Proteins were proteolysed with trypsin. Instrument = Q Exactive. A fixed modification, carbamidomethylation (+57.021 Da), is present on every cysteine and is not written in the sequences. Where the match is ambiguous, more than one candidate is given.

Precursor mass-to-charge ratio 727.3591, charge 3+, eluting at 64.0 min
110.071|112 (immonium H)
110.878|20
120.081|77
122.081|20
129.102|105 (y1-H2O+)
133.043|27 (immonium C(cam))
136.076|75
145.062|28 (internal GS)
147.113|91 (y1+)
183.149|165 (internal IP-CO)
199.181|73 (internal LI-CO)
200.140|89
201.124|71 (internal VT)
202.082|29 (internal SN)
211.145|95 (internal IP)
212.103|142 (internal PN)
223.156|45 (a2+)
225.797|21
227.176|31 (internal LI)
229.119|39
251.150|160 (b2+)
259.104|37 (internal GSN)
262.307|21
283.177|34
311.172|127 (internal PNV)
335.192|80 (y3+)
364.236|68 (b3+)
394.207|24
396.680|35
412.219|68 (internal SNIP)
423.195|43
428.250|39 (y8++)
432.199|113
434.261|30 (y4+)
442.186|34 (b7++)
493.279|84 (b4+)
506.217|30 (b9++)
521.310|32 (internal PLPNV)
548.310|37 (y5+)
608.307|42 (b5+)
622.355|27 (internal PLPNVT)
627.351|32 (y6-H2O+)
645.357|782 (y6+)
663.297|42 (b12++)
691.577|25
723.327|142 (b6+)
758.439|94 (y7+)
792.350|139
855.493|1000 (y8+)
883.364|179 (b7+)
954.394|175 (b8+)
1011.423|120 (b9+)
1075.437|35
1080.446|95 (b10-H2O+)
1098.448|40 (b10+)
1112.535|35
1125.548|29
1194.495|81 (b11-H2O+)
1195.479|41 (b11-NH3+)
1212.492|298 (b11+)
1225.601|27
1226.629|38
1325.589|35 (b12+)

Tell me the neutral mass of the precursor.
The value is 2179.055 Da, the product of (m/z − 1.00728) and 3.

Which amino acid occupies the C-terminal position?
Lysine, K.

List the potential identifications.
HLIEDDCAGSNIPLPNVTSK
Certainty: 0.99

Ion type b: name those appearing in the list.
b2, b3, b4, b5, b6, b7, b8, b9, b10, b11 and b12.

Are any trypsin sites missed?
Count: 0.